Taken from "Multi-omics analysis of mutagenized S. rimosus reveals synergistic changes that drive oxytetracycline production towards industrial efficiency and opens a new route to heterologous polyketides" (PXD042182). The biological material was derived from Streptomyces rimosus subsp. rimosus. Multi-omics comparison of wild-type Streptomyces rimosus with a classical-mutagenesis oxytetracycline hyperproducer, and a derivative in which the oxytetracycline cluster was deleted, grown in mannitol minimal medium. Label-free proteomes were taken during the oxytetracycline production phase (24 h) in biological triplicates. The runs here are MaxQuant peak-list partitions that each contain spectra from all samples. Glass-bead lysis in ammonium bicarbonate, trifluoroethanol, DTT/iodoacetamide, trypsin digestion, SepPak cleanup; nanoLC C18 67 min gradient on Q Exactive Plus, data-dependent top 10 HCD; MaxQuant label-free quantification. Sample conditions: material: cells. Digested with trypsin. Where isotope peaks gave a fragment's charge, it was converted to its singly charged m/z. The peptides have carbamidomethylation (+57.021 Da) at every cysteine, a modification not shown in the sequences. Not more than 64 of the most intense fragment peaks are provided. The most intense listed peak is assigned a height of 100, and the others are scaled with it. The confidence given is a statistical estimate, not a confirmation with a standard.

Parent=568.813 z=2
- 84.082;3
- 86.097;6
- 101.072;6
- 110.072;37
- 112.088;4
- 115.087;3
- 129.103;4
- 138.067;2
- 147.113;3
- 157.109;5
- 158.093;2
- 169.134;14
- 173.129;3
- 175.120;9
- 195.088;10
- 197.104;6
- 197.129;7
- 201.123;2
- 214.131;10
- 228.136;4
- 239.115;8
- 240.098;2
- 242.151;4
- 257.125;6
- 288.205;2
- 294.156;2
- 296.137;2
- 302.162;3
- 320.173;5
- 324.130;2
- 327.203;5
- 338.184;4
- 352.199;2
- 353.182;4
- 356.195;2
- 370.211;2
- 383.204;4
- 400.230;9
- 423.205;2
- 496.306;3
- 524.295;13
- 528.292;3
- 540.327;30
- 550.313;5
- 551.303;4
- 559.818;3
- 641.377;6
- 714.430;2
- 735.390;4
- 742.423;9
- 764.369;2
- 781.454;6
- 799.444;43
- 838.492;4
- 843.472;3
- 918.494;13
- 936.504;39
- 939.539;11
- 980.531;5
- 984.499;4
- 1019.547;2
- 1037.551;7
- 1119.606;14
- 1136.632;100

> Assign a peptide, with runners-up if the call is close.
{"VTHGTLQPGAR": "very high, 99%"}

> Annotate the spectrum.
799.444  y8
936.504  y9
110.072  imm. H
918.494  y9-H2O
742.423  y7
400.230  y4
175.120  y1
1037.551  y10
641.377  y6
86.097  imm. L/I
101.072  imm. Q
320.173  b3-H2O
157.109  y1-H2O
383.204  y4-NH3
112.088  imm. R-NH3
338.184  b3
528.292  y5
173.129  a2
1019.547  y10-H2O
296.137  internal-THG
201.123  b2
158.093  y1-NH3

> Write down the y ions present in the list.
y1, y4, y5, y6, y7, y8, y9 and y10.

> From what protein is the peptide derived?
Alpha/beta hydrolase family protein (SRIMR7_31860, A0ABY3Z8Y9), residues 109 to 119.

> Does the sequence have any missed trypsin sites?
Missed sites: 0.